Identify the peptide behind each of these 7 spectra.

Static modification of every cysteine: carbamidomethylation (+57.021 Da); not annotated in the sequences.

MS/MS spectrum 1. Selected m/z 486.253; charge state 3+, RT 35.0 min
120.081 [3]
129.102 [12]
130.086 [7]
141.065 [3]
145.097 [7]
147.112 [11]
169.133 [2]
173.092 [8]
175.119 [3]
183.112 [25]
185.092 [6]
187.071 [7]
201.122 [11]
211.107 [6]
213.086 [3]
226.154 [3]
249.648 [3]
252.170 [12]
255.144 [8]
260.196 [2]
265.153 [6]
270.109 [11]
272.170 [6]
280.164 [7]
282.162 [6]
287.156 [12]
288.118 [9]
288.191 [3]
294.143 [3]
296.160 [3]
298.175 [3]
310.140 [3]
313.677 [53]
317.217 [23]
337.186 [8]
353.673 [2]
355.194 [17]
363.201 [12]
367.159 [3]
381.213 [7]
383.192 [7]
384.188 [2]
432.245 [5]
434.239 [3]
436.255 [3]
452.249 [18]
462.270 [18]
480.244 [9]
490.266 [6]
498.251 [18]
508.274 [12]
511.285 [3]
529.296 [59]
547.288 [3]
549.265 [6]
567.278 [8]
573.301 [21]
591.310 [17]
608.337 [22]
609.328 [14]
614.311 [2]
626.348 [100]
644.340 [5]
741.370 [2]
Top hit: EVTTLTADPPDGIK, very strong
Chemical formula: C63H105N15O24 | Monoisotopic mass: 1455.7457 Da
Peak assignments: 147.112 y1 +K, 260.196 y2 +I, 317.217 y3 +G, 432.245 y4 +D, 529.296 y5 +P, 265.153 y5^2+, 626.348 y6 +P, 313.677 y6^2+, 741.370 y7 +D, 129.102 y1-H2O, 130.086 y1-NH3, 511.285 y5-H2O, 608.337 y6-H2O, 609.328 y6-NH3, 211.107 b2-H2O, 201.122 a2, 145.097 int. TA-CO, 173.092 int. TA, 185.092 int. DP-CO, 187.071 int. AD, 213.086 int. DP, 270.109 int. PDG, 288.118 int. TAD, 310.140 int. DPP, 367.159 int. PPDG, 383.192 int. PDGI, 480.244 int. PPDGI

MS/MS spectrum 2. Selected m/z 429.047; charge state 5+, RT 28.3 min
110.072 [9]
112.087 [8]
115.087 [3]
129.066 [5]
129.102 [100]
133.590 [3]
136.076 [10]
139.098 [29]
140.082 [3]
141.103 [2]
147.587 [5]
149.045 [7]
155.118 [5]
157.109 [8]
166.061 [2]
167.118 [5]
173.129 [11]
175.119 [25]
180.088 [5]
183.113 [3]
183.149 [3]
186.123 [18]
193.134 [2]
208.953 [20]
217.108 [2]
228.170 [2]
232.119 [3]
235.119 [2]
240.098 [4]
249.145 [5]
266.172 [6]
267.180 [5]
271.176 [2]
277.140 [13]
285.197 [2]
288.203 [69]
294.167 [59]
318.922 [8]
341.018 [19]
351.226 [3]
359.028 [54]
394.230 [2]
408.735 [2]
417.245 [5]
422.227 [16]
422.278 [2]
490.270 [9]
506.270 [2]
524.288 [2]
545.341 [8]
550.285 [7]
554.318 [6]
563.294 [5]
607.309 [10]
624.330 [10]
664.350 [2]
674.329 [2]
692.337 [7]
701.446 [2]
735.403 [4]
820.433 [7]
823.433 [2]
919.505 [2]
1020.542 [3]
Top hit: RHQQGKVTVKYDRKELR, very strong
Chemical formula: C92H157N33O26 | Monoisotopic mass: 2140.1978 Da
Peak assignments: 175.119 y1 +R, 288.203 y2 +L, 417.245 y3 +E, 545.341 y4 +K, 701.446 y5 +R, 351.226 y5^2+, 408.735 y6^2+ +D, 490.270 y7^2+ +Y, 554.318 y8^2+ +K, 294.167 b2 +RH, 147.587 b2^2+, 422.227 b3 +Q, 550.285 b4 +Q, 607.309 b5 +G, 735.403 b6 +K, 157.109 y1-H2O, 271.176 y2-NH3, 277.140 b2-NH3, 266.172 a2, 394.230 a3, 186.123 int. GK, 228.170 int. KV, 563.294 int. KYDR, 110.072 imm. H, 112.087 imm. R-NH3, 136.076 imm. Y

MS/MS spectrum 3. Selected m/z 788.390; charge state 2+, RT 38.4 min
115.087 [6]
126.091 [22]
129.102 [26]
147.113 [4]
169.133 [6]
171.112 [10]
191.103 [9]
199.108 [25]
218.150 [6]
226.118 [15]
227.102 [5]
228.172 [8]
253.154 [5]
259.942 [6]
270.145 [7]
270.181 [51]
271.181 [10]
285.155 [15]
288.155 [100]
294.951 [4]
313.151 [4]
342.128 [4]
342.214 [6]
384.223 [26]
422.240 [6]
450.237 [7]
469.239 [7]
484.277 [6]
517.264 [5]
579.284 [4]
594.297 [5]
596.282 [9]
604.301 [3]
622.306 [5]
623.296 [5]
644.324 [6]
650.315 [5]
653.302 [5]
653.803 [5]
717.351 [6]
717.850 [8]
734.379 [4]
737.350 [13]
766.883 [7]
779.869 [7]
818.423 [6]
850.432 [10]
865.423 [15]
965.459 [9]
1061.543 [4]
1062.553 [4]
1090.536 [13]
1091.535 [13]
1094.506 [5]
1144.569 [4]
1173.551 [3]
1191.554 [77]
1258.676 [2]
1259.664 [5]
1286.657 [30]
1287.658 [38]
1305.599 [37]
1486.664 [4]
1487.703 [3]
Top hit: (carb)-VKNPEDLSAETMAK, very strong
Chemical formula: C65H110N18O25S | Monoisotopic mass: 1574.7610 Da
Peak assignments: 147.113 y1 +K, 218.150 y2 +A, 450.237 y4 +TM, 579.284 y5 +E, 650.315 y6 +A, 737.350 y7 +S, 850.432 y8 +L, 965.459 y9 +D, 1094.506 y10 +E, 1191.554 y11 +P, 596.282 y11^2+, 1305.599 y12 +N, 653.302 y12^2+, 717.351 y13^2+ +K, 271.181 b2 +(carb)-VK, 129.102 y1-H2O, 1173.551 y11-H2O, 115.087 a1, 779.869 prec-NH3^2+, 342.128 int. PED, 469.239 int. KNPE, 653.803 y12^2+ isotope, 717.850 y13^2+ isotope

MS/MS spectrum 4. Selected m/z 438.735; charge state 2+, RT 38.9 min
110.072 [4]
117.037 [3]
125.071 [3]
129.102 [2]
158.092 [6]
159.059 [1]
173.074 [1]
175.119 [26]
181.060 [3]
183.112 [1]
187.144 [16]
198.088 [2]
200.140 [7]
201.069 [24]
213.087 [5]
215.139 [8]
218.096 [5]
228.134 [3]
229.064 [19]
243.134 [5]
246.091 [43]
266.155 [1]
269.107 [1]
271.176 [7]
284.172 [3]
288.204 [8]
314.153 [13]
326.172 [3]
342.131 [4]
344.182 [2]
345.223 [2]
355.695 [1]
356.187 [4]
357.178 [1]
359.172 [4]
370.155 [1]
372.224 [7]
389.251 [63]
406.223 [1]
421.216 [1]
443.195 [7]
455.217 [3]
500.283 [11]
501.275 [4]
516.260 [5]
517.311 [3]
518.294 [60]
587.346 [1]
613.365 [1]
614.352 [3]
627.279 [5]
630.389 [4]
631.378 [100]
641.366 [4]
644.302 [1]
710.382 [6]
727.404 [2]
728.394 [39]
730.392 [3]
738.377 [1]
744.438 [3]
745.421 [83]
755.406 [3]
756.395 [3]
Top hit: MNLQ(deam)TLR, very strong
Chemical formula: C36H65N11O12S | Monoisotopic mass: 875.4535 Da
Peak assignments: 175.119 y1 +R, 288.204 y2 +L, 389.251 y3 +T, 518.294 y4 +Q(deam), 631.378 y5 +L, 745.421 y6 +N, 246.091 b2 +MN, 359.172 b3 +L, 158.092 y1-NH3, 271.176 y2-NH3, 372.224 y3-NH3, 500.283 y4-H2O, 613.365 y5-H2O, 614.352 y5-NH3, 727.404 y6-H2O, 728.394 y6-NH3, 229.064 b2-NH3, 218.096 a2, 187.144 int. TL-CO, 200.140 int. NL-CO, 215.139 int. TL, 228.134 int. NL, 243.134 int. LQ(deam), 326.172 int. LQ(deam)T-H2O, 344.182 int. LQ(deam)T, 357.178 int. NLQ(deam)

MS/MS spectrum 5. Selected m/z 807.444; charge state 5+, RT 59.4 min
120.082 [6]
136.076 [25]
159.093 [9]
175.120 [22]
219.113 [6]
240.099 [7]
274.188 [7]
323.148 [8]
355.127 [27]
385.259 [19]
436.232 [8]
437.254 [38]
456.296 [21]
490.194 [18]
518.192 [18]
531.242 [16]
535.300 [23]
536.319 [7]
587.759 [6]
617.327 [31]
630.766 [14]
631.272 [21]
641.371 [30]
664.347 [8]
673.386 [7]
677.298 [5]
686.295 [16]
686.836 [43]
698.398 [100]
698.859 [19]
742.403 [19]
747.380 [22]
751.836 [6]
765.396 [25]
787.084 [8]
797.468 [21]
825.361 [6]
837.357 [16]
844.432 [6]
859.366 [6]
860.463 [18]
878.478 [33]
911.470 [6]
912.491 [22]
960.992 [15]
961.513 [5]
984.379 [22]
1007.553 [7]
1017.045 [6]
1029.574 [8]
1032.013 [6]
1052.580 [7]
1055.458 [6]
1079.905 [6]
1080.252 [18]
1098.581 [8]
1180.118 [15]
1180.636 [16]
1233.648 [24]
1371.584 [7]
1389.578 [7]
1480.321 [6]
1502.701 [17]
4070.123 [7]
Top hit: GHQLVETLPTVGFNVEPLKAPGHVSLTLWDVGGQAPLR, strong
Chemical formula: C184H290N50O52 | Monoisotopic mass: 4032.1585 Da
Peak assignments: 175.120 y1 +R, 385.259 y3 +PL, 456.296 y4 +A, 641.371 y6 +GQ, 698.398 y7 +G, 797.468 y8 +V, 912.491 y9 +D, 1098.581 y10 +W, 1052.580 y30^3+, 323.148 b3 +GHQ, 436.232 b4 +L, 535.300 b5 +V, 664.347 b6 +E, 765.396 b7 +T, 878.478 b8 +L, 860.463 b8-H2O, 437.254 int. HVSL, 120.082 imm. F, 159.093 imm. W

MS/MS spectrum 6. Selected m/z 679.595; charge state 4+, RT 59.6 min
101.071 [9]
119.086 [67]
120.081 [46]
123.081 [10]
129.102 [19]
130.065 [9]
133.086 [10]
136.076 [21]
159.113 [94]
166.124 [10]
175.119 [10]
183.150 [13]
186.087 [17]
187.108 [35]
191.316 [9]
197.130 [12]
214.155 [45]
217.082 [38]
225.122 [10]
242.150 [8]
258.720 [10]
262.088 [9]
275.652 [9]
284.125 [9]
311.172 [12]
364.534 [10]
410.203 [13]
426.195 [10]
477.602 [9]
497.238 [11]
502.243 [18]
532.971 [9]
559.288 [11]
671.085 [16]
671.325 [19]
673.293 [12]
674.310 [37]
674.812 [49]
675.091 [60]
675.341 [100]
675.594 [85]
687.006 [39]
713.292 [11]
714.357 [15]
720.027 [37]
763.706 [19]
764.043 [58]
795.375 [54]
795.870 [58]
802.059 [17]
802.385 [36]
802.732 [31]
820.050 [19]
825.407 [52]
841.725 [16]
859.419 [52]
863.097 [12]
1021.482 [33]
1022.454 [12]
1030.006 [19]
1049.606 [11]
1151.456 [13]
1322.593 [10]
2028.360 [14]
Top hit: QLANMVNNLKEISQEAREGTQGER, strong
Chemical formula: C110H187N37O41S | Monoisotopic mass: 2714.3406 Da
Peak assignments: 175.119 y1 +R, 502.243 y9^2+, 674.310 y12^2+ +SQE, 795.375 y14^2+ +EI, 859.419 y15^2+ +K, 1030.006 y18^2+ +NNL, 687.006 y18^3+, 720.027 y19^3+ +V, 763.706 y20^3+ +M, 825.407 y22^3+ +AN, 863.097 y23^3+ +L, 242.150 b2 +QL, 1021.482 y18-NH3^2+, 225.122 b2-NH3, 410.203 b4-NH3, 101.071 a1, 214.155 a2, 675.091 prec-H2O^4+, 675.341 prec-NH3^4+, 674.812 y12^2+ isotope, 675.594 prec-NH3^4+ isotope, 795.870 y14^2+ isotope

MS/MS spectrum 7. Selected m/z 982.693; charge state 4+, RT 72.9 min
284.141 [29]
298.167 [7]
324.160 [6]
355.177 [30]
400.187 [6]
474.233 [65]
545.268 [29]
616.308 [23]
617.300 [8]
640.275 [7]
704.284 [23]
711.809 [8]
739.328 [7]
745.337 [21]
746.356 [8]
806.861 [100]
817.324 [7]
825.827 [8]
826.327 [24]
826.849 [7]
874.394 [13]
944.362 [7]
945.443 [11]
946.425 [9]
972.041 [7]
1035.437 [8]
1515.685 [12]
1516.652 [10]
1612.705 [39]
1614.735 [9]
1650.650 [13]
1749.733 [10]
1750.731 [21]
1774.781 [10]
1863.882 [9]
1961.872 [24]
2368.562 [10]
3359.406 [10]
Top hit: VIPLAQDHEDENEEGGEVPWAPPEGSEAAEEAAPSDR, strong
Chemical formula: C166H247N45O66 | Monoisotopic mass: 3926.7355 Da
Peak assignments: 474.233 y4, 545.268 y5 +A, 616.308 y6 +A, 745.337 y7 +E, 874.394 y8 +E, 945.443 y9 +A, 1515.685 y15, 1612.705 y16 +P, 806.861 y16^2+, 1961.872 b18, 284.141 int. PW, 324.160 int. PPE, 355.177 int. PWA

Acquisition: Sampled organism(s): Homo sapiens. Proteins were subjected to digestion with trypsin. Peptides were fragmented with HCD.